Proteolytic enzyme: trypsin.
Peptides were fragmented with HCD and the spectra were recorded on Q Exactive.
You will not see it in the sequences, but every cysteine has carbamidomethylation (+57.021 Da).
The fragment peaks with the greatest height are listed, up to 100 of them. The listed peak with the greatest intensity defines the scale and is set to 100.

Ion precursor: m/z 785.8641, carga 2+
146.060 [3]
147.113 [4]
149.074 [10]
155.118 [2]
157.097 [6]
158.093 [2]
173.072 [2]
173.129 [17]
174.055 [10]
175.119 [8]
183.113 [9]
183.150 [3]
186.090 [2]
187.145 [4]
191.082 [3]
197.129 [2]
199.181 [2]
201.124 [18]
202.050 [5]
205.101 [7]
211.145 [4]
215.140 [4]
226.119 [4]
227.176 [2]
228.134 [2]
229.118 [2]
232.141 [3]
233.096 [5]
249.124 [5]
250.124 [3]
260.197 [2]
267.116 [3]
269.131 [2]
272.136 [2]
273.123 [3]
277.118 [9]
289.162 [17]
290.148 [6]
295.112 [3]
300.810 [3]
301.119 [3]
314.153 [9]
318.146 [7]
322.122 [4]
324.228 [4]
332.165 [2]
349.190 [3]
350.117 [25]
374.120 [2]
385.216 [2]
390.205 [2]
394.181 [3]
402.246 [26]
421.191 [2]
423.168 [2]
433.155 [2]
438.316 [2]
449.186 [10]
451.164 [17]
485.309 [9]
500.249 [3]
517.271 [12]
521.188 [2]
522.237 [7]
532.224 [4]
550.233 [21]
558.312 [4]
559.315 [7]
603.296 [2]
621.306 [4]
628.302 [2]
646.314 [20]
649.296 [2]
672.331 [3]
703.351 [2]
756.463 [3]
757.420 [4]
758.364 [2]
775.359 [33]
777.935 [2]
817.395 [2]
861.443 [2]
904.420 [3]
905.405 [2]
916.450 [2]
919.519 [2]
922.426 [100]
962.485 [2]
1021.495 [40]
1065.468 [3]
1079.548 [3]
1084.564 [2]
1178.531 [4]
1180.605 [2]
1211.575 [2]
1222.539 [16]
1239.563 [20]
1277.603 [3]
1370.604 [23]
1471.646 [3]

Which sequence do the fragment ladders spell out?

The precursor has m/z 785.8641 and charge 2+, which gives a neutral mass of 1569.714 Da.

Reading from the C-terminal end, the y series starts at water plus a proton (19.018):
y1 175.119: +156.101 = R
y2 232.141: +57.022 = G
y3 289.162: +57.021 = G
y4 402.246: +113.084 = L/I
y5 517.271: +115.025 = D
y6 646.314: +129.043 = E
y7 775.359: +129.045 = E
y8 922.426: +147.067 = F
y9 1021.495: +99.069 = V
y? 1239.563: +218.068 = a gap (could be A + M(+15.99), or M + S, in either order)
y? 1370.604: +131.041 = M
y? 1471.646: +101.042 = T
The last y ion falls 99.07 short of MH+, which corresponds to V

b fragments, read from the N-terminus, starting with one proton (1.007):
b2 201.124: +200.117 = a gap (could be L/I + S, or T + V, in either order)
b3 332.165: +131.041 = M
b? 550.233: +218.068 = a gap (could be A + M(+15.99), or M + S, in either order)
b? 649.296: +99.063 = V

That gives VTM{218.068}VFEEDLGGR; these steps do not settle the rest. L = Leu or Ile.

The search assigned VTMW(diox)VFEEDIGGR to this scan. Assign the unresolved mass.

218.068: W(diox), 218.069 by calculation
Calculated mass 1569.713 Da; observed 1569.714 Da.

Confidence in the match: 90%
Fragment ions: 158.093 [y(1)-NH3], 173.129 [a(2)], 175.119 [y(1)], 183.113 [b(2)-H2O], 201.124 [b(2)], 205.101 [int TM-CO], 228.134 [int IGG], 229.118 [int DI], 232.141 [y(2)], 233.096 [int TM], 249.124 [int FE-CO], 272.136 [y(3)-NH3], 277.118 [int FE], 289.162 [y(3)], 290.148 [int W(diox)V-CO], 314.153 [b(3)-H2O], 318.146 [int W(diox)V], 322.122 [int MW(diox)-CO], 332.165 [b(3)], 350.117 [int MW(diox)], 374.120 [int EED], 385.216 [y(4)-NH3], 402.246 [y(4)], 433.155 [int TMW(diox)-H2O], 449.186 [int MW(diox)V], 451.164 [int TMW(diox)], 500.249 [y(5)-NH3], 517.271 [y(5)], 521.188 [int FEED], 522.237 [a(4)], 532.224 [b(4)-H2O], 550.233 [b(4)], 621.306 [a(5)], 628.302 [y(6)-H2O], 646.314 [y(6)], 649.296 [b(5)], 775.359 [y(7)], 904.420 [y(8)-H2O], 905.405 [y(8)-NH3], 922.426 [y(8)], 1021.495 [y(9)], 1222.539 [y(10)-NH3], 1239.563 [y(10)], 1370.604 [y(11)], 1471.646 [y(12)]